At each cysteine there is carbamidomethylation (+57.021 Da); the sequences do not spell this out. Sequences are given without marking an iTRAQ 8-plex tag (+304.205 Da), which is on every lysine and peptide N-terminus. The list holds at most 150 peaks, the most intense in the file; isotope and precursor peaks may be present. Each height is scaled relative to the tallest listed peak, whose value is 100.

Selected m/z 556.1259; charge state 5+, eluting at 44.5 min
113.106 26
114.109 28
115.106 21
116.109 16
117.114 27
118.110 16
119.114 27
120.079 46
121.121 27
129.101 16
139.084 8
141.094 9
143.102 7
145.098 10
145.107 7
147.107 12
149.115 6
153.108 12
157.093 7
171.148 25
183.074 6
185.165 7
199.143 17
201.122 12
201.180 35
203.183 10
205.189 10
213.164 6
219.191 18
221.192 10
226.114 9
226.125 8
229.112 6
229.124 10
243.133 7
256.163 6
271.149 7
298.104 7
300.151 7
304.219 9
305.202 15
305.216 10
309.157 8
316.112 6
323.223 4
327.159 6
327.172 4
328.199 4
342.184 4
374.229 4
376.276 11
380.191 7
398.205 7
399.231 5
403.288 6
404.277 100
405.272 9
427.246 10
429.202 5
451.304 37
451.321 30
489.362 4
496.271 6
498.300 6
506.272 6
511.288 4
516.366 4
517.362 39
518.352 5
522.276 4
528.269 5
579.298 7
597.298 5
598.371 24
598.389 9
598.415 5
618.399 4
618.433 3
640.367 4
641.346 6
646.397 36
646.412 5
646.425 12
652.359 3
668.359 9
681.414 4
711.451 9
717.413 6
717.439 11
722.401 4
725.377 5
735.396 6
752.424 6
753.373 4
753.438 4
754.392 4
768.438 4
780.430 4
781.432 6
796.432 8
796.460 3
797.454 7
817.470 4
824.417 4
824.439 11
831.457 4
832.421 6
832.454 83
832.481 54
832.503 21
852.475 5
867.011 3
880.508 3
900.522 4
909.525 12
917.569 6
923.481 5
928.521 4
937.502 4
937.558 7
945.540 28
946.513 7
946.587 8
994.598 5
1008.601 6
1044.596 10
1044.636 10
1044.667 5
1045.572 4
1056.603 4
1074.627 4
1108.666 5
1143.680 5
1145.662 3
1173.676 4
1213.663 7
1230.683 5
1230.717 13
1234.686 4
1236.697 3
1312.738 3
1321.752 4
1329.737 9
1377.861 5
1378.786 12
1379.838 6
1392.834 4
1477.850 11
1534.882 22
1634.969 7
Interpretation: VLEADIVVVGVGGRPQTALFK, probability 99%
Mods: only the fixed ones; Elemental formula: C113[13C]14H214N32[15N]2O34; Calculated monoisotopic mass: 2775.6472 Da; Mass error: -19.5 ppm; Intensity explained: 42%; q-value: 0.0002; Protein match: monodehydroascorbate reductase (NADH) (Ahy_A02g005596, A0A445E7N6); Taxon: Arachis hypogaea
Annotation: 113.11 -> tag reporter, 114.11 -> tag reporter, 115.11 -> tag reporter, 116.11 -> tag reporter, 117.11 -> tag reporter, 118.11 -> tag reporter, 119.11 -> tag reporter, 121.12 -> tag reporter, 256.16 -> VVG internal, 271.15 -> GGR internal, 298.10 -> EAD-H2O internal, 300.15 -> ADI internal, 309.16 -> PQT-H2O internal, 316.11 -> EAD internal, 327.16 -> PQT internal, 376.28 -> a1, 398.21 -> PQTA internal, 404.28 -> b1, 427.25 -> DIVV internal, 451.32 -> y1, 489.36 -> a2, 511.29 -> PQTAL internal, 517.36 -> b2, 598.39 -> y2, 618.40 -> a3, 646.40 -> b3, 681.41 -> y10-NH3++, 711.45 -> y3, 717.44 -> b4, 817.47 -> y13++, 832.48 -> b5, 867.01 -> y14++, 945.54 -> b6, 994.60 -> y6-NH3, 1044.64 -> b7, 1108.67 -> y7, 1143.68 -> b8, 1321.75 -> y9, 1378.79 -> y10, 1477.85 -> y11, 1534.88 -> y12

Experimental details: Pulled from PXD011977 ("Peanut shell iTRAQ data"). Sampled organism(s): Arachis hypogaea. Recorded for this sample: run type: fraction series; material: shell; extract: high-pH reversed-phase peptide fraction; itraq channels: mixed treatment conditions. The sample was digested using trypsin. The experiment used TripleTOF 5600 as its mass spectrometer.